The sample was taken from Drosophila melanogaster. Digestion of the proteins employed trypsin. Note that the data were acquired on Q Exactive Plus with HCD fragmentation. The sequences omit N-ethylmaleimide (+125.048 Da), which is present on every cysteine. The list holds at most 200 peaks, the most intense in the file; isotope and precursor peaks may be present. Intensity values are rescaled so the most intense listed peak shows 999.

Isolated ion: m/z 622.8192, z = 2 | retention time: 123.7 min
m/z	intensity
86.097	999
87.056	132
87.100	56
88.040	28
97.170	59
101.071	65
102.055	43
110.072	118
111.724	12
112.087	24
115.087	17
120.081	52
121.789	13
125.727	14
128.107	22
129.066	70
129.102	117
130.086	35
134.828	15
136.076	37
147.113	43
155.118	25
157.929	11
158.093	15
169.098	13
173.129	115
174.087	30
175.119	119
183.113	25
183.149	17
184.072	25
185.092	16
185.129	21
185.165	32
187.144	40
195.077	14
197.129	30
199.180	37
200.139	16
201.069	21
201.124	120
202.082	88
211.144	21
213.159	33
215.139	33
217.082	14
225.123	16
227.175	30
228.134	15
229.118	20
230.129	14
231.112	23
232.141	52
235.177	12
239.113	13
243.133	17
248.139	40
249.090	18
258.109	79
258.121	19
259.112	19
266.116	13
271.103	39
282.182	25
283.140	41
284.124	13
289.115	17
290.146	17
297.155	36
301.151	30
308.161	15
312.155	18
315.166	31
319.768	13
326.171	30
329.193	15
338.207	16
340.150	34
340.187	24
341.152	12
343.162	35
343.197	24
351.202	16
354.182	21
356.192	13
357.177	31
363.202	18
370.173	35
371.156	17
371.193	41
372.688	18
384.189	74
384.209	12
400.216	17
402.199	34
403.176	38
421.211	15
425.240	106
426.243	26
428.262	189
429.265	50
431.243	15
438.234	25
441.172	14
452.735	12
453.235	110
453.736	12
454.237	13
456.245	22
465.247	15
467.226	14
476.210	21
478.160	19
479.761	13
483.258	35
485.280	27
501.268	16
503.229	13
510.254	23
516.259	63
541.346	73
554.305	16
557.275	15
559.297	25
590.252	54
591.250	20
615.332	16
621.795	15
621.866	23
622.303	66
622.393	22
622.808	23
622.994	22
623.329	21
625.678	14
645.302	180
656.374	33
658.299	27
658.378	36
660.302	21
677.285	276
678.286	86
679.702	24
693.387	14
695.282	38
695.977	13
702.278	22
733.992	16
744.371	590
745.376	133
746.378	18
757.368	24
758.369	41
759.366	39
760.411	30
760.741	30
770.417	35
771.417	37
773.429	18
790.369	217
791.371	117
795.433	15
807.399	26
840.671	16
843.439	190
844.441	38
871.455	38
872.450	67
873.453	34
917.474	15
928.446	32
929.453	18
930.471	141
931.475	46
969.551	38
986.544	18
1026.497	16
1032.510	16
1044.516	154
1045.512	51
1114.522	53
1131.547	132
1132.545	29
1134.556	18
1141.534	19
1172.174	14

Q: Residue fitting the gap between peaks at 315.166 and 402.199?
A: The spacing comes out at 87.033. That corresponds to serine (S), residue mass 87.032.

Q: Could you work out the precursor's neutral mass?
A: Applying (m/z − 1.00728) × 2 yields 1243.624 Da.

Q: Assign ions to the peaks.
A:
- 175.12: y1
- 403.18: y2
- 516.26: y3
- 645.30: y4
- 744.37: y5
- 372.69: y5²⁺
- 843.44: y6
- 930.47: y7
- 1044.52: y8
- 1131.55: y9
- 201.12: b2
- 315.17: b3
- 402.20: b4
- 501.27: b5
- 158.09: y1-NH3
- 1026.50: y8-H2O
- 1114.52: y9-NH3
- 557.28: y9-H2O²⁺
- 183.11: b2-H2O
- 297.16: b3-H2O
- 384.19: b4-H2O
- 483.26: b5-H2O
- 173.13: a2
- 174.09: internal SN-CO
- 184.07: internal SN-H2O
- 202.08: internal SN
- 215.14: internal EI-CO
- 225.12: internal EI-H2O
- 229.12: internal VE
- 243.13: internal EI
- 271.10: internal SNS-H2O
- 283.14: internal NSV-H2O
- 289.12: internal SNS
- 301.15: internal NSV
- 400.22: internal NSVV
- 86.10: Imm-L/I
- 87.06: Imm-N
- 102.06: Imm-E
- 112.09: Imm-R-NH3
- 87.10: Imm-L/I isotope
- 745.38: y5 isotope
- 746.38: y5 2nd isotope
- 844.44: y6 isotope
- 931.48: y7 isotope
- 1045.51: y8 isotope
- 1132.55: y9 isotope

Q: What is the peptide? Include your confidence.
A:
1) LSNSVVEICR (99%)
Likely also present: HTLDCLQSASEELHR, charge 3, m/z 621.96; its peaks: b2 239.11, b4 467.23, y4 554.31, b5 695.28, y8 928.45